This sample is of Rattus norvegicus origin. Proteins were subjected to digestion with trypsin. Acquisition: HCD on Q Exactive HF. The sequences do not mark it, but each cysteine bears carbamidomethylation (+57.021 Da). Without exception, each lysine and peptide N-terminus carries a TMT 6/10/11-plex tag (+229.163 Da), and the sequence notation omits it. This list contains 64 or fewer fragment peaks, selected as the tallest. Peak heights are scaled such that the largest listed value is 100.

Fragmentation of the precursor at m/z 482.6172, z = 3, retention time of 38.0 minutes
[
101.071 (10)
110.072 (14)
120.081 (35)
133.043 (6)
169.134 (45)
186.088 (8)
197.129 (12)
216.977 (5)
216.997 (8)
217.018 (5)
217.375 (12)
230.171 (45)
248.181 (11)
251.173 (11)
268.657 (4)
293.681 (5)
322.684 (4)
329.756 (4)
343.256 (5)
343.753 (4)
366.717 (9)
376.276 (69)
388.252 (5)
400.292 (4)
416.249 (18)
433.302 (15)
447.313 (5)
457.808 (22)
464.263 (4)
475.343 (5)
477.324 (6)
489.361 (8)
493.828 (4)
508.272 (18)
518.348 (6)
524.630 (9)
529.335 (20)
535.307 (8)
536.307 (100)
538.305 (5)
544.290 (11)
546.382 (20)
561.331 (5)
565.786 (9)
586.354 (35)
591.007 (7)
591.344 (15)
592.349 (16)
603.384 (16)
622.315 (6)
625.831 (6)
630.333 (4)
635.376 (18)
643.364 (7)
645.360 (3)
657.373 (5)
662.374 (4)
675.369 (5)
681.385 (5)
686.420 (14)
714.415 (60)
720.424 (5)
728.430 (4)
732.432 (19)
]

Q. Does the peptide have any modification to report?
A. No reportable modification.

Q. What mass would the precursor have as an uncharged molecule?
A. 1444.830 Da, i.e. (m/z − 1.00728) × 3.

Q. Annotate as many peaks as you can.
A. 101.071 = imm. Q | 133.043 = imm. C(cam) | 169.134 = int PV-CO | 186.088 = int GQ | 197.129 = int PV | 230.171 = intact tag | 268.657 = y2^2+ | 366.717 = y4^2+ | 376.276 = y1 | 388.252 = a1 | 416.249 = b1 | 529.335 = b2 | 536.307 = y2 | 586.354 = b3 | 635.376 = y3 | 686.420 = a4 | 714.415 = b4 | 732.432 = y4

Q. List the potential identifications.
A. WIGQPVCK, 99%

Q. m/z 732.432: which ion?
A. Assignment for m/z 732.432: y4, i.e. the last 4 residues (PVCK), charge 1+.

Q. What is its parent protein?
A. Complement factor H (Cfh, Q91YB6), residues 1043 to 1050 (not unique: other genes encoding it, 1).

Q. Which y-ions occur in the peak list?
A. y1, y2, y3 and y4.